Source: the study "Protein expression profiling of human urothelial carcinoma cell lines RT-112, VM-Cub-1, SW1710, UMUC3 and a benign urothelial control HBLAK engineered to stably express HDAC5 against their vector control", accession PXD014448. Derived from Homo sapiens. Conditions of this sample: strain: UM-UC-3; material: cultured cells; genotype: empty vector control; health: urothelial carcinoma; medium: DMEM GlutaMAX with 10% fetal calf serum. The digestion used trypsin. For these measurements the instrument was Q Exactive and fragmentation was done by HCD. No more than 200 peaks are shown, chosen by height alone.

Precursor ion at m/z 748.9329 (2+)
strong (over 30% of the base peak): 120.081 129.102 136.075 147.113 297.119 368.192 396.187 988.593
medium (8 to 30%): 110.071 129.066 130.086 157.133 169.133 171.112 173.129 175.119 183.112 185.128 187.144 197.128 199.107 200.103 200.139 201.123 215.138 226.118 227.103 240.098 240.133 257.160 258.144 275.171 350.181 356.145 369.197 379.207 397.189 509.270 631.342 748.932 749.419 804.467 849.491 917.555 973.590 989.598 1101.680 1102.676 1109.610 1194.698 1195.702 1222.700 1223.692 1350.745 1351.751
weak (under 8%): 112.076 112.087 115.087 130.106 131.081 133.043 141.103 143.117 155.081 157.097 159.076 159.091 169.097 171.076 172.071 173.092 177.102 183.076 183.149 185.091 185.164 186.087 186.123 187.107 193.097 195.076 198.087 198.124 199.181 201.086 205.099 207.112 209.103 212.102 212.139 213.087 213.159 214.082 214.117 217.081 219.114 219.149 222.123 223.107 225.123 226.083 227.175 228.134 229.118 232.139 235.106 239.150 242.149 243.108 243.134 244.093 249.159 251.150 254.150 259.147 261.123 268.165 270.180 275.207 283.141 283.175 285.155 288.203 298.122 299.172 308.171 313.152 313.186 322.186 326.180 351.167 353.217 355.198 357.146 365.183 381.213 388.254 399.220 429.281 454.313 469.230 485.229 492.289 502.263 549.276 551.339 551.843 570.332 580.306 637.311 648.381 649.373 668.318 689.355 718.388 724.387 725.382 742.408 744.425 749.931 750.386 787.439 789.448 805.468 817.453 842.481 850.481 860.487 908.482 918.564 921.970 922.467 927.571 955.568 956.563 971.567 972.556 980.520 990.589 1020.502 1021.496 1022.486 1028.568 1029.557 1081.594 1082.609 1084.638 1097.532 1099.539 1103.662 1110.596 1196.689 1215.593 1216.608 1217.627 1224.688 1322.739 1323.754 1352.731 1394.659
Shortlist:
1. [Gln->pyro-Glu]-QQGVLALRPYLQK	very strong, 99%
Modified residues: cyclisation to pyroglutamate on the N-terminus
Error: +0.1 ppm
Explained intensity: 48%
Cleavages seen: 10 of 12
Species: Homo sapiens
Observed mass: 1495.851 Da
Order not shown by the fragments: Q1-Q2, P9-Y10
Fragment assignments: 129.102 (y1-H2O), 368.192 (a4), 136.075 (immonium Y), 396.187 (b4), 297.119 (b3), 147.113 (y1), 988.593 (y8), 1101.680 (y9), 130.086 (y1-NH3), 258.144 (y2-NH3), 1194.698 (a11), 240.098 (b2), 1102.676 (y9 isotope), 989.598 (y8 isotope), 917.555 (y7), 509.270 (b5), 1222.700 (b11), 257.160 (y2-H2O), 748.932 (prec++), 1195.702 (a11 isotope), 849.491 (b8), 1109.610 (b10), 369.197 (a4 isotope), 631.342 (y5-NH3), 275.171 (y2), 1350.745 (b12), 397.189 (b4 isotope), 1351.751 (b12 isotope), 804.467 (y6), 971.567 (y8-NH3), 918.564 (y7 isotope), 1084.638 (y9-NH3), 212.102 (a2), 551.339 (y9++), 580.306 (b6), 298.122 (b3 isotope), 388.254 (y3), 787.439 (y6-NH3), 805.468 (y6 isotope), 259.147 (y2-NH3 isotope), 551.843 (y9++ isotope), 130.106 (y1-H2O isotope), 270.180 (GVL internal), 454.313 (LALR internal), 285.155 (QGV internal), 112.087 (immonium R-NH3), 502.263 (PYLQ internal)